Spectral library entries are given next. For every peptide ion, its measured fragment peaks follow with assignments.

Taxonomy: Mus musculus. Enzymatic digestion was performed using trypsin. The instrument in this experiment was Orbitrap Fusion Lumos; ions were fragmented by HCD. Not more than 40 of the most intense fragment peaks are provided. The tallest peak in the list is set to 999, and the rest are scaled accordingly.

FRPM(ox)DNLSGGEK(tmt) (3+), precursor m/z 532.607
120.081 117 imm. F
145.061 63 internal SG
178.205 136
230.170 262 whole tag
244.157 134 y2-H2O^2+
287.150 413 b2-NH3
304.176 254 b2
357.172 87
360.122 52 internal PM(ox)D
366.660 106
376.275 893 y1
389.171 115 b6^2+
391.203 63
410.167 53
413.713 53
423.202 82
429.143 56
445.713 69 b7^2+
448.717 73
474.165 95 internal PM(ox)DN
487.271 52
487.307 92 y2-H2O
505.318 295 y2
548.265 88 b4
562.339 450 y3
599.293 227 b5-CH4SO
619.360 999 y4
663.291 287 b5
685.341 52
688.382 56 y5-H2O
706.392 842 y5
713.335 363 b6-CH4SO
749.340 65 a6
777.334 755 b6
798.425 244
826.420 56 b7-CH4SO
862.422 191 a7
885.456 75
890.417 105 b7
913.450 49 b8-CH4SO
Match confidence: strong, 95%

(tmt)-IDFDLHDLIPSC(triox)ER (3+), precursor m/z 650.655
136.076 27
158.092 34 y1-NH3
175.119 681 y1
178.202 151
228.134 46
230.170 38 whole tag
251.150 35 internal LH
253.093 115 internal HD
269.125 27
286.151 74 y2-H2O
287.135 35 y2-NH3
304.162 523 y2
366.177 98 internal DLH
376.276 29
433.298 30
455.156 45 y3
458.282 87 b2
479.261 27 internal LHDL
485.764 98 b6^2+
486.265 106 b6^2+ isotope
507.285 55
507.787 63
534.773 51
542.188 28 y4
543.277 795 b7^2+
543.779 999 b7^2+ isotope
557.268 33
585.822 34
586.323 73
599.820 107 b8^2+
600.321 159
639.240 103 y5
642.866 27
656.863 32
720.377 569 b4
805.465 31 a5
833.460 383 b5
1085.546 63 b7
1086.549 84 b7 isotope
1199.633 42
Match confidence: strong, 90%

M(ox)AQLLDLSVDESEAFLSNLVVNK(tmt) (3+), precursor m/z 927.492
120.081 249 imm. F
136.076 225
159.092 128
178.200 999
178.207 387
199.071 78 internal ES-H2O
201.087 63 internal EA
217.082 79 internal ES
219.080 95 b2
230.170 406 whole tag
245.076 104 internal DE
283.141 106 b3-CH4SO
290.079 60
315.166 96 internal LSN
342.705 58
347.139 258 b3
376.276 426 y1
435.745 87
460.224 153 b4
490.319 405 y2
547.344 184
560.360 207
573.306 102 b5
589.388 501 y3
607.345 103
684.404 166
687.388 106
688.333 90 b6
688.455 392 y4
800.475 62
801.418 91 b7
801.542 58 y5
871.442 74
871.511 97
915.582 74 y6
961.502 57
1002.615 158 y7
1071.588 78
1102.545 59 b10
1171.599 59
Match confidence: very strong, 99%

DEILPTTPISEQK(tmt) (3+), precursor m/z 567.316
171.113 65 internal PT-CO
178.205 87
181.061 69
181.097 197 internal PT-H2O
183.149 249 internal LP-CO
185.092 49
189.087 53
199.071 52
199.108 70 internal PT
211.144 86 internal LP
217.082 437 a2
230.170 201 whole tag
238.118 42
243.165 47
244.157 43 y2-NH3^2+
245.077 881 b2
261.176 279
264.134 88
282.145 238 internal PTT-H2O
294.181 62
298.176 55 internal PIS
300.155 65 internal PTT
330.166 57 a3
358.161 307 b3
376.276 529 y1
465.776 109 y6^2+
471.245 54 b4
487.308 160 y2-NH3
504.334 486 y2
507.295 53 y7-H2O^2+
615.365 73 y3-H2O
633.376 243 y3
702.398 86 y4-H2O
703.382 64 y4-NH3
720.408 999 y4
833.492 182 y5
912.533 51 y6-H2O
930.544 576 y6
1031.592 63 y7
1132.638 60 y8
Match confidence: very strong, 99%

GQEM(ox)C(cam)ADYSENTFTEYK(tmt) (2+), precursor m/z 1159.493
133.043 107 imm. C(cam)
136.075 98 imm. Y
138.055 156
165.069 114
169.060 176 b2-NH3
178.201 303
186.087 296 b2
195.076 106
230.170 545 whole tag
232.075 102 internal C(cam)A
259.074 229 internal EM(ox)-H2O
277.085 216 internal EM(ox)
298.103 124 b3-NH3
308.073 178 internal M(ox)C(cam)
315.130 322 b3
328.096 147
347.102 296 internal C(cam)AD
376.276 752 y1
379.111 112 internal M(ox)C(cam)A
388.117 97
399.133 112
419.105 193
494.138 161 internal M(ox)C(cam)AD
539.339 999 y2
650.373 95 y3-H2O
668.382 438 y3
769.430 668 y4
916.498 430 y5
1017.546 284 y6
1115.565 103
1131.590 351 y7
1260.632 172 y8
1261.635 215 y8 isotope
1330.649 165
1347.663 360 y9
1348.666 467 y9 isotope
1510.729 150 y10
1511.730 320
1626.755 231
1697.793 112
Match confidence: very strong, 99%